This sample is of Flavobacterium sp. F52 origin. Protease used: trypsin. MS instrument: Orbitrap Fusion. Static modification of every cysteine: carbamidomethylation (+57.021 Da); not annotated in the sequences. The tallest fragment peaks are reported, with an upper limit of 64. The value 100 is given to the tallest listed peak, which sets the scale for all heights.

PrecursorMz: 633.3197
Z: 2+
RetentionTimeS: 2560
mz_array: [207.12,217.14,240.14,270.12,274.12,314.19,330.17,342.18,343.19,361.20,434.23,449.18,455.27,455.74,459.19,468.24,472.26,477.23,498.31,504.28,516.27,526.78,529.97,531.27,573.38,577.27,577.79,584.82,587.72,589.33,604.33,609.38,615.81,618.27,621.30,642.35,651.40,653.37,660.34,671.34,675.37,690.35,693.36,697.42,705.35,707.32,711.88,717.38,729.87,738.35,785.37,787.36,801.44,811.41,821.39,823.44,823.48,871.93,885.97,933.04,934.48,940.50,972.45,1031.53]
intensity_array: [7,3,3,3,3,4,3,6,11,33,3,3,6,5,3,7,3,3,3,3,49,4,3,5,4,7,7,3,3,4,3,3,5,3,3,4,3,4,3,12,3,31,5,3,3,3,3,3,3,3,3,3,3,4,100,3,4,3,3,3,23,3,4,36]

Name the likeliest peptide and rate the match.
SFPLMITDWR
Match confidence: 0.99

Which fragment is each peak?
330.17: internal ITD
342.18: internal PLM
361.20: y2
455.27: internal PLMI
459.19: y3-NH3
516.27: y8^2
577.27: y4
671.34: internal PLMITD
690.35: y5
821.39: y6
934.48: y7
1031.53: y8

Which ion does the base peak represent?
m/z 821.39 is y6: the last 6 residues (MITDWR), charge 1+.

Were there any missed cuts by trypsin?
Missed sites: 0.

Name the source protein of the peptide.
Glycosyl hydrolases family 2, sugar binding domain (BB050_01796, A0AAC9D3K8, Flavobacterium anhuiense), residues 438 to 447 (not unique: other genes encoding it, 1).

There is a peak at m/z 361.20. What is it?
The ion y2 gives the peak at m/z 361.20; it corresponds to the last 2 residues (WR), charge 1+.